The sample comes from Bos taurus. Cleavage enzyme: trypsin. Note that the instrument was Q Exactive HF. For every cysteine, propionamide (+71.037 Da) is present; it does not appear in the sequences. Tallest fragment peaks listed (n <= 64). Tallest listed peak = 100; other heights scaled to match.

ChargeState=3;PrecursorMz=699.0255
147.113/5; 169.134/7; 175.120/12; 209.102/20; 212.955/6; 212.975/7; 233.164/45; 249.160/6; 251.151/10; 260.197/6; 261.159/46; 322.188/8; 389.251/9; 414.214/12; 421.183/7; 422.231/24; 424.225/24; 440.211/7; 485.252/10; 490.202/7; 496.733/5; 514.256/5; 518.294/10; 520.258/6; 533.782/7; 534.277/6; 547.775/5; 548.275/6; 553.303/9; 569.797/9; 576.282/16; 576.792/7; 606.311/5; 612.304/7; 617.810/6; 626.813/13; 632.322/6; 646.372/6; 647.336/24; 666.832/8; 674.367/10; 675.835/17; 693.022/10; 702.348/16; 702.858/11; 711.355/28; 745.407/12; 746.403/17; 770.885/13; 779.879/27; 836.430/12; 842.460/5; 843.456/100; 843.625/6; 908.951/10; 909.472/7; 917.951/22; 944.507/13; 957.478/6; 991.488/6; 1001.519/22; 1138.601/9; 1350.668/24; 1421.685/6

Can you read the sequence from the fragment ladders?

Precursor (3+) at m/z 699.0255: neutral mass 2094.055 Da.

y ladder (C-terminus first), start = water + proton (19.018):
y1 175.120: +156.102 = R
y3 389.251: +214.131 = tentatively L/I + T, order unknown
y4 518.294: +129.043 = E
y5 647.336: +129.042 = E
y6 746.403: +99.067 = V
y7 843.456: +97.053 = P
y8 944.507: +101.051 = T
y9 1001.519: +57.012 = G
y? 1350.668: +349.149 = tentatively W + Y, order unknown
MH+ - last y ion: 744.39 = an unread stretch

b series read N-terminus first; origin at a proton (1.007):
b2 261.159: +260.152 = tentatively F + L/I, order unknown
b3 424.225: +163.066 = Y
b5 674.367: +250.142 = tentatively H + L/I, order unknown
b6 745.407: +71.040 = A
b7 842.460: +97.053 = P
b8 957.478: +115.018 = D

b 957.478 plus y 1001.519 differs from the neutral mass plus two protons by 137.07 = H

Reading, N- to C-terminus: {260.152}Y{250.142}APDHGTPVEE{214.131}R (unresolved stretches are given as masses).

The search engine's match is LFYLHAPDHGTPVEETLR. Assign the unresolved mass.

LF accounts for the 260.152 gap (calc. 260.152).
LH accounts for the 250.142 gap (calc. 250.143).
TL accounts for the 214.131 gap (calc. 214.132).
Calculated mass 2094.053 Da; observed 2094.055 Da.

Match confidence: secure, 99%
Matched peaks: y7 843.456, b2 261.159, a2 233.164, y13^2+ 711.355, y14^2+ 779.879, b3 424.225, y12 1350.668, y7^2+ 422.231, y5 647.336, y9 1001.519, y16^2+ 917.951, internal HA 209.102, y12^2+ 675.835, y6 746.403, b10^2+ 576.282, y13-H2O^2+ 702.348, y14-H2O^2+ 770.885, y8 944.507, b11^2+ 626.813, y1 175.120, y15^2+ 836.430, internal YLH 414.214, b6 745.407, y4 518.294, b5 674.367, y16-H2O^2+ 908.951, internal LH 251.151, internal YLHA 485.252, prec-H2O^3+ 693.022, y10 1138.601, y3 389.251, y10^2+ 569.797, internal LHA 322.188, y12-H2O^2+ 666.832, internal HAPD 421.183, y16^3+ 612.304, b11-H2O^2+ 617.810, b9^2+ isotope 548.275, y17^2+ 991.488, b8 957.478, a5 646.372, y13 1421.685, b7 842.460, b9^2+ 547.775